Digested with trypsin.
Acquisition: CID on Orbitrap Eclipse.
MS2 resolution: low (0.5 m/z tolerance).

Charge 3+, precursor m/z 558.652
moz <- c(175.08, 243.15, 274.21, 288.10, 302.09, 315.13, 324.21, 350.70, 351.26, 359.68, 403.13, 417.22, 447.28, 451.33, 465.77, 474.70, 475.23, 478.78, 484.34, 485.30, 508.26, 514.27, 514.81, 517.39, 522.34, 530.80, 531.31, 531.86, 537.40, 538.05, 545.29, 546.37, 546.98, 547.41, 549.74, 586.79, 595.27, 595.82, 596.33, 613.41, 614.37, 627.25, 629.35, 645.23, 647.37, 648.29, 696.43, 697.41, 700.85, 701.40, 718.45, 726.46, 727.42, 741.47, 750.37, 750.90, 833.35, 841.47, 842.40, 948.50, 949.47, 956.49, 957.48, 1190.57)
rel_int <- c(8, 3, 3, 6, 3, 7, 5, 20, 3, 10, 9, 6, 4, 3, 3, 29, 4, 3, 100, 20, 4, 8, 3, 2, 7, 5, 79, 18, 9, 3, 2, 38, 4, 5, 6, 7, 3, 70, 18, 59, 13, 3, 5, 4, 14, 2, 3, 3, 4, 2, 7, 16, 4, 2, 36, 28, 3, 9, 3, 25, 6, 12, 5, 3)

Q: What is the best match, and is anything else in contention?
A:
1. [TMTpro]-AAVTADDLEPLVR (confidence 0.99)

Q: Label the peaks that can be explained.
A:
175.08 y1
274.21 y2
359.68 b5(2+)
417.22 b6(2+)
447.28 b2
465.77 b7-H2O(2+)
474.70 b7(2+)
478.78 y8(2+)
484.34 y4
485.30 y4 iso1
514.27 y9(2+)
522.34 b8-H2O(2+)
531.31 b8(2+)
546.37 b3
586.79 b9-H2O(2+)
595.82 b9(2+)
613.41 y5
629.35 b4-H2O
647.37 b4
648.29 b4 iso1
700.85 b11(2+)
718.45 b5
726.46 y6
727.42 y6 iso1
741.47 b12-H2O(2+)
750.37 b12(2+)
833.35 b6
841.47 y7
842.40 y7 iso1
948.50 b7
949.47 b7 iso1
956.49 y8
957.48 y8 iso1
1190.57 b9